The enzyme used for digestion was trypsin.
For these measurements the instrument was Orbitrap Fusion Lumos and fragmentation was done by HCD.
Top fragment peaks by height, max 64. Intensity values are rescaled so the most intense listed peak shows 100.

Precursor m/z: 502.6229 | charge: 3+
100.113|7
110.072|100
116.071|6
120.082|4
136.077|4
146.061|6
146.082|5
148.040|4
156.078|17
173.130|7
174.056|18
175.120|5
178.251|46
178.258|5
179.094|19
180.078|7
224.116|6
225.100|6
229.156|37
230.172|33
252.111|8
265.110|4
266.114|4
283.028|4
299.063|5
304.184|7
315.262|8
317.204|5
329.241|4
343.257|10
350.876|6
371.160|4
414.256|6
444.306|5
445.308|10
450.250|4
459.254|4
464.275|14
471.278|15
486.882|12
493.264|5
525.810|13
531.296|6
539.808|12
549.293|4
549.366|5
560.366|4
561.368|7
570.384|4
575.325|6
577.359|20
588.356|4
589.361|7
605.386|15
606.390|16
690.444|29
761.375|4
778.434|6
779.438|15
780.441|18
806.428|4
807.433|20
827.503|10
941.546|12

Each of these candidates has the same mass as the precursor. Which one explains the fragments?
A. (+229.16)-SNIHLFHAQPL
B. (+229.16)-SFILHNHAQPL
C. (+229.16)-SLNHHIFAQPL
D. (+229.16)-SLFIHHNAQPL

(+229.16)-SFILHNHAQPL, choice B.

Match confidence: 99%
Ion assignments:
m/z 110.07: Imm-H
m/z 120.08: Imm-F
m/z 229.16: y2
m/z 230.17: whole tag
m/z 317.20: b1
m/z 414.26: b5 2+
m/z 464.28: b2
m/z 471.28: b6 2+
m/z 531.30: b7-NH3 2+
m/z 539.81: b7 2+
m/z 549.37: a3
m/z 575.33: b8 2+
m/z 577.36: b3
m/z 690.44: b4
m/z 827.50: b5
m/z 941.55: b6